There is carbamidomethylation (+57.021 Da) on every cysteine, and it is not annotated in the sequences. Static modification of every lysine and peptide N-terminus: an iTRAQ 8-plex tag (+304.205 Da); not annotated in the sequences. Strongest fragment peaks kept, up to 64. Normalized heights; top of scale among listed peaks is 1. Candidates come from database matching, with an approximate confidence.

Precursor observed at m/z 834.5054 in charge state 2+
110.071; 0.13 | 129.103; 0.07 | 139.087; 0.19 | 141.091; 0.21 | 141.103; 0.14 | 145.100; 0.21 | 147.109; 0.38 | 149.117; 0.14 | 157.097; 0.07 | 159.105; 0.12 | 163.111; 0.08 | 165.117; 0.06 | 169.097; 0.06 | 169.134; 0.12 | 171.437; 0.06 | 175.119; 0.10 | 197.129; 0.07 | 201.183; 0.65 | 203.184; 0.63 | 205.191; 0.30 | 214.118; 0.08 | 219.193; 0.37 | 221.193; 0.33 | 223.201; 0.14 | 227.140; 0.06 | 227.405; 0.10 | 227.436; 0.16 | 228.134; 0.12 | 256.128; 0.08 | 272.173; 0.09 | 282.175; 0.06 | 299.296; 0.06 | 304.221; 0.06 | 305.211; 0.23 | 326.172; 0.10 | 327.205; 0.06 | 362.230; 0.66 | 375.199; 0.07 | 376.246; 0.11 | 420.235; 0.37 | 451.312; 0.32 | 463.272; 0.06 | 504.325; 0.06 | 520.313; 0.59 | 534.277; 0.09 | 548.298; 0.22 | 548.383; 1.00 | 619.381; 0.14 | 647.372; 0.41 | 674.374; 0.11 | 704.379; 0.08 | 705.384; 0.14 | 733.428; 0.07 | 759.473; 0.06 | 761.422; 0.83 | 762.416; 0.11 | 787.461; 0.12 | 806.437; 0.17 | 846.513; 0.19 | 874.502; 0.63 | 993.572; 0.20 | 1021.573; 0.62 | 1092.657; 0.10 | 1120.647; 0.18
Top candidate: GWVNLFVPK, 98%
Chemical formula: C67[13C]14H126N18[15N]2O17; Explained intensity: 38%; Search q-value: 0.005; Species: Capra hircus; Observed mass: 1666.996 Da; Residues whose order the peaks leave open: W2-V3
Ion assignments: 451.312 y1, 362.230 b1, 647.372 b3, 761.422 b4, 874.502 b5, 1021.573 b6, 1120.647 b7, 520.313 a2, 619.381 a3, 733.428 a4, 846.513 a5, 993.572 a6, 375.199 internal-NLF, 305.211 intact tag

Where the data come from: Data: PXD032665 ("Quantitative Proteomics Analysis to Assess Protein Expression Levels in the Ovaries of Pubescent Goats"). The sample under study is from Capra hircus. Experimental condition: strain: Anhui white goat; material: ovary; itraq mix: prepubertal and pubertal ovaries. Proteins were proteolysed with trypsin. Acquisition instrument: Q Exactive HF.